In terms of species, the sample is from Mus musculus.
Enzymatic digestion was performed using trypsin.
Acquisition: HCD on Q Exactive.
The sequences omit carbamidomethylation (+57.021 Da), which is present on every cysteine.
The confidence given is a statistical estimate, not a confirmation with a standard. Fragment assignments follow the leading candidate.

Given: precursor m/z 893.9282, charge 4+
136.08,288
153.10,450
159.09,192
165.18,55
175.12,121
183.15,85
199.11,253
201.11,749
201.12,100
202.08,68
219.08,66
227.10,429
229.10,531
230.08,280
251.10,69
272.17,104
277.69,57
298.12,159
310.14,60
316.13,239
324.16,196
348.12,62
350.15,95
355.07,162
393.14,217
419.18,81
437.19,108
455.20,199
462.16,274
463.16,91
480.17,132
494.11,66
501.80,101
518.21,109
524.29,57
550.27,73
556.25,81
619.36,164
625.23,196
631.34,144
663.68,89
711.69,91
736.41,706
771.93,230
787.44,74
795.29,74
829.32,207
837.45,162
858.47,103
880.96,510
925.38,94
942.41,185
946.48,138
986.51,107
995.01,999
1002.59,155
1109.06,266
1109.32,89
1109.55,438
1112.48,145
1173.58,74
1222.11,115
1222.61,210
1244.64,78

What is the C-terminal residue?
R, arginine.

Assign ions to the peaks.
| m/z | ion |
|---|---|
| 995.01 | y18^2 |
| 201.11 | PM-CO internal |
| 736.41 | y13^2 |
| 229.10 | PM internal |
| 880.96 | y16^2 |
| 227.10 | PE internal |
| 136.08 | Y immonium |
| 230.08 | b2 |
| 462.16 | b4-H2O |
| 1109.06 | y20^2 |
| 199.11 | TP internal |
| 316.13 | PMS internal |
| 771.93 | y14^2 |
| 393.14 | b3 |
| 1222.61 | y22^2 iso1 |
| 829.32 | b6 |
| 455.20 | PEPM internal |
| 625.23 | b5-H2O |
| 324.16 | PEP internal |
| 159.09 | W immonium |
| 942.41 | b7 |
| 619.36 | y5 |
| 837.45 | y15^2 |
| 298.12 | PMS-H2O internal |
| 1002.59 | y8 |
| 1112.48 | b9-H2O |
| 631.34 | y11^2 |
| 946.48 | y17^2 |
| 480.17 | b4 |
| 175.12 | y1 |
| 1222.11 | y22^2 |
| 518.21 | PMSMA internal |
| 437.19 | SYW internal |
| 986.51 | y18-NH3^2 |
| 501.80 | y8^2 |
| 201.12 | LS internal |
| 350.15 | YW internal |
| 925.38 | b7-NH3 |
| 663.68 | y18^3 |
| 419.18 | SYW-H2O internal |
| 1244.64 | y11-NH3 |
| 1173.58 | y21^2 |
| 550.27 | SYWL internal |
| 251.10 | YS internal |
| 202.08 | a2 |
| 219.08 | MS internal |

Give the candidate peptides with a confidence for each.
NDYSYWLSTPEPMPMSMAPISGDNIRPFISR (prob. 99%)